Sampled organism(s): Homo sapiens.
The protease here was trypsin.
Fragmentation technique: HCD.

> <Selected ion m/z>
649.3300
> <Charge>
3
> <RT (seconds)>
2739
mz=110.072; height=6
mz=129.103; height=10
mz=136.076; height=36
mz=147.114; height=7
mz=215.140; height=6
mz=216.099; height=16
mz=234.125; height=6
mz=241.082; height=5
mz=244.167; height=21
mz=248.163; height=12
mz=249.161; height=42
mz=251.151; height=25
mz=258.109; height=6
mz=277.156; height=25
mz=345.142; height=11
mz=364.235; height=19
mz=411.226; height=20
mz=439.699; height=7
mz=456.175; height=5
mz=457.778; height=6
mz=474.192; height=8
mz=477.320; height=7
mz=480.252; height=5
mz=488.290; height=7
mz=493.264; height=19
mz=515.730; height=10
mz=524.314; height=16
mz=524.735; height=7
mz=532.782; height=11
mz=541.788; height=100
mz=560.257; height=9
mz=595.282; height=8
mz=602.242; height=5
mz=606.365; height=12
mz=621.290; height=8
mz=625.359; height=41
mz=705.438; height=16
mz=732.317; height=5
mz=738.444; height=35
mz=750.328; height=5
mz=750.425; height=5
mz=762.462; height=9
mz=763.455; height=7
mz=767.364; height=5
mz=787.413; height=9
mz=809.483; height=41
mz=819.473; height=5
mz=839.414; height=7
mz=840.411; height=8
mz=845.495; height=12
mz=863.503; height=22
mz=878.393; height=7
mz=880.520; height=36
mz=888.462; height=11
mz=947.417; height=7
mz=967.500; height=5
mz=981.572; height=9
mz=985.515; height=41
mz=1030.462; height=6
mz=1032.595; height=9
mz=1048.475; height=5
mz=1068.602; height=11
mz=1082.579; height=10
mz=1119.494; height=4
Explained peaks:
147.114,y1 +K
248.163,y2 +T
411.226,y3 +Y
524.314,y4 +L
625.359,y5 +T
738.444,y6 +L
809.483,y7 +A
880.520,y8 +A
981.572,y9 +T
1068.602,y10 +S
277.156,b2 +YL
621.290,b5 +SQE
750.328,b6 +E
878.393,b7 +Q
129.103,y1-H2O
947.417,b8-H2O
1119.494,b10-H2O
249.161,a2
215.140,internal-LT
216.099,internal-SQ
258.109,internal-QE
345.142,internal-SQE
136.076,imm(Y)
Possible peptides:
1. YLSQEEQSTAALTLYTK: highly likely, 90%
Formula: C86H136N20O31 | Calculated mass: 1944.9680 Da | Mass error: +0.1 ppm | Intensity explained: 45% | Bonds covered: 13 of 16 | Source protein: HAUS augmin-like complex subunit 3 (HAUS3, Q68CZ6) | Order not fixed by the main ion series: Y1-L2, S3-E5